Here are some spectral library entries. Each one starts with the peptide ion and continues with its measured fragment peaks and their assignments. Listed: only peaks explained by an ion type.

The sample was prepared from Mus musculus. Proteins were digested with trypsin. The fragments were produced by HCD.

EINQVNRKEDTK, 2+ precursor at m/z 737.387
> 129.103(64) "y_1-H2O"
> 130.087(21) "y_1-NH3"
> 147.113(37) "y_1"
> 215.139(87) "a_2"
> 225.124(19) "b_2-H2O"
> 230.150(18) "y_2-H2O"
> 243.109(22) "int. NQ"
> 243.134(16) "b_2"
> 248.161(100) "y_2"
> 339.167(27) "b_3-H2O"
> 356.194(14) "int. INQ"
> 357.177(6) "b_3"
> 363.188(17) "y_3"
> 467.226(6) "b_4-H2O"
> 474.220(6) "y_4-H2O"
> 604.805(13) "b_10-H2O++"
> 607.812(7) "y_10-NH3++"
> 613.809(7) "b_10++"
> 616.324(14) "y_10++"
> 728.380(20) "p-H2O++"
> 854.450(6) "b_7"
> 890.466(21) "y_7"
> 982.541(5) "b_8"
> 989.535(21) "y_8"
> 1111.578(5) "b_9"
> 1208.609(7) "b_10-H2O"
> 1226.610(43) "b_10"
> 1231.639(13) "y_10"
Estimated probability: 0.99